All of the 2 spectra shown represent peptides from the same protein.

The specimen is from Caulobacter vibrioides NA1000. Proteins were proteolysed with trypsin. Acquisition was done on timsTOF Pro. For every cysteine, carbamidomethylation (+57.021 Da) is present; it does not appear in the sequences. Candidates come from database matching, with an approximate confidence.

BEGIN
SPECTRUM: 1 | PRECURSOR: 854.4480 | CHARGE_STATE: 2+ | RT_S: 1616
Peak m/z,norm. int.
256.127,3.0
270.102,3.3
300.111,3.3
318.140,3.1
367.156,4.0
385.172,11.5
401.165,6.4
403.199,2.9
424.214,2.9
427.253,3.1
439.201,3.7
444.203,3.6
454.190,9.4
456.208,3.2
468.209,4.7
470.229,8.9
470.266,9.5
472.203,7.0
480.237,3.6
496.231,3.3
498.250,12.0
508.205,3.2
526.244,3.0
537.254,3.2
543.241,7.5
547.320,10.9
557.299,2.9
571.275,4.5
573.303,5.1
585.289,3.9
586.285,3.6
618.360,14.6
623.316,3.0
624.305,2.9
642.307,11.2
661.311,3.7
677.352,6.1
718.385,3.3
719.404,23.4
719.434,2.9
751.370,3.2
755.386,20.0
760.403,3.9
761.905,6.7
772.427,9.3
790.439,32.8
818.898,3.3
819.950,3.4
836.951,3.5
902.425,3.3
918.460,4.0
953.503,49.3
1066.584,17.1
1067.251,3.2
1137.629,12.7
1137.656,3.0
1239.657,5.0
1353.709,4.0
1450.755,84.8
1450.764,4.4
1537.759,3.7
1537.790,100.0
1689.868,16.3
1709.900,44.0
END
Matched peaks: 547.320 = y5, 618.360 = y6 +A, 719.404 = y7 +T, 790.439 = y8 +A, 953.503 = y9 +Y, 1066.584 = y10 +I, 1137.629 = y11 +A, 1353.709 = y13 +DT, 677.352 = y13^2, 1450.755 = y14 +P, 1537.790 = y15 +S, 470.229 = b5, 571.275 = b6 +T, 642.307 = b7 +A, 755.386 = b8 +I, 918.460 = b9 +Y, 772.427 = y8-18, 760.403 = y15-18^2, 624.305 = b7-18, 385.172 = int(PDTA), 401.165 = int(SPDT)
Candidate: AVSPDTAIYATATGNKK
Match confidence: 99%

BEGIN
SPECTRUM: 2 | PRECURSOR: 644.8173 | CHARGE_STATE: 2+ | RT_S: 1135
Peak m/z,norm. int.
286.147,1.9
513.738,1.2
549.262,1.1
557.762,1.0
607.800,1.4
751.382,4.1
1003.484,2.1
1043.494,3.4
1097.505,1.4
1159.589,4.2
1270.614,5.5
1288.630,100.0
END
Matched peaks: 1003.484 = y9, 1159.589 = y10 +R, 286.147 = b2 +ER, 751.382 = b6, 1043.494 = b8 +YE, 557.762 = b9^2 +A, 513.738 = b8-17^2, 1097.505 = b9-17, 549.262 = b9-17^2, 1288.630 = parent
Candidate: ERPRPDYEAVG
Match confidence: 99%

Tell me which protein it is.
Beta-barrel porin type 2 (CCNA_00162, A0A0H3C3X1).

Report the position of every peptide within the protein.
ERPRPDYEAVG (40-50), AVSPDTAIYATATGNKK (228-244).

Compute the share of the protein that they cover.
28 of 422 residues covered (7%).